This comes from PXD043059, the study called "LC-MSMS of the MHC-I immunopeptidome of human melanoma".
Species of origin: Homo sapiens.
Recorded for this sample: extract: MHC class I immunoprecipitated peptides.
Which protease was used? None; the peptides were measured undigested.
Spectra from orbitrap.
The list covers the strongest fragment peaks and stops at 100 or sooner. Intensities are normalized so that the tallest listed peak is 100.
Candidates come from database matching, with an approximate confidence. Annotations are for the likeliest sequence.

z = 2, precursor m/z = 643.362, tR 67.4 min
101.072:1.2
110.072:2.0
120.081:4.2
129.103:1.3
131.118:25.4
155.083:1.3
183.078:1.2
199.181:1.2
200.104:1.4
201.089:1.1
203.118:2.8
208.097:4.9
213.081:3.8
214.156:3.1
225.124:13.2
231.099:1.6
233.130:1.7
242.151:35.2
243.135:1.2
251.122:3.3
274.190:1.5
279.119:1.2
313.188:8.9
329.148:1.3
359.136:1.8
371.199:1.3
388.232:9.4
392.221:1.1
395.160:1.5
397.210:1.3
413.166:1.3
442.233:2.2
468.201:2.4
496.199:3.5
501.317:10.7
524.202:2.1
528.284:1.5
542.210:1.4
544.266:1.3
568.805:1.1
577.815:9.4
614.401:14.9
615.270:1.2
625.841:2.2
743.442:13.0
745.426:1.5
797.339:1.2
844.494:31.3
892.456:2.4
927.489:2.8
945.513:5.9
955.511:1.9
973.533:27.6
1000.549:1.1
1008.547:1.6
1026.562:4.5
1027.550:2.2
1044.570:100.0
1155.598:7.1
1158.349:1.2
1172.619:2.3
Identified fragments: {"274.19": "y2 +RV", "388.23": "y3 +N", "501.32": "y4 +I", "614.40": "y5 +L", "743.44": "y6 +E", "844.49": "y7 +T", "973.53": "y8 +E", "1044.57": "y9 +A", "1172.62": "y10 +Q", "242.15": "b2 +LQ", "313.19": "b3 +A", "442.23": "b4 +E", "1026.56": "y9-H2O", "1027.55": "y9-NH3", "1155.60": "y10-NH3", "577.82": "y10-H2O^2", "225.12": "b2-NH3", "214.16": "a2", "183.08": "internal AE-H2O", "200.10": "internal QA", "201.09": "internal AE", "231.10": "internal ET", "243.14": "internal EL", "329.15": "internal QAE", "101.07": "imm Q"}
Candidate: LQAETELINRV, probability 99%
Modified residues: none
Molecular formula: C55H96N16O19
Theoretical neutral mass: 1284.7038 Da
Intensity explained: 76%
Source protein: Guanine nucleotide exchange factor VAV3 (VAV3, Q9UKW4)
Protein positions: 680-690
Order not shown by the fragments: R10-V11